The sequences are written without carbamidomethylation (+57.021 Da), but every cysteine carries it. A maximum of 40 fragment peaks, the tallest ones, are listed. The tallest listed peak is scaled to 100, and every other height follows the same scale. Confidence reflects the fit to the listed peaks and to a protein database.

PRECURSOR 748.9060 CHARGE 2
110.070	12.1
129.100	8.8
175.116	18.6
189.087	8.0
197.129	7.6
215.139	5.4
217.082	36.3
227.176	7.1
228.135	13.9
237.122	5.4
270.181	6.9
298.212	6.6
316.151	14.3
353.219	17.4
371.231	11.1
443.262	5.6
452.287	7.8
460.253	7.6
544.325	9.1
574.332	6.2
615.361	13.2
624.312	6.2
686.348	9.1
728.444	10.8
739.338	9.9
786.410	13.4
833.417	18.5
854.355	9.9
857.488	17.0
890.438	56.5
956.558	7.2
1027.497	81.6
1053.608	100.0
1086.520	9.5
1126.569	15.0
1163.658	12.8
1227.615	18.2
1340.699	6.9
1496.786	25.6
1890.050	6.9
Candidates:
- SEVQPVEIAGALQR [99%]
Backbone bonds with an ion: 9 of 13
From protein: FHA domain-containing protein FhaA (fhaA, A0ABY3Z3S0)
Protein's organism: Streptomyces rimosus
What each peak is: y1+ = 175.116 | y5+ = 544.325 | y6+ = 615.361 | y7+ = 728.444 | y8+ = 857.488 | y9+ = 956.558 | y10+ = 1053.608 | b2+ = 217.082 | b3+ = 316.151 | y11-H2O+ = 1163.658 | a2+ = 189.087

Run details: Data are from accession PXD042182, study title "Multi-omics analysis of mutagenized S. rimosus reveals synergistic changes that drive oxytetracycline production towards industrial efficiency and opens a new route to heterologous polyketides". Sample: Streptomyces rimosus subsp. rimosus. Conditions of this sample: material: cells. Proteins were proteolysed with trypsin. Instrument used: Q Exactive HF. Charge deconvolution was applied to those fragments whose charge was readable.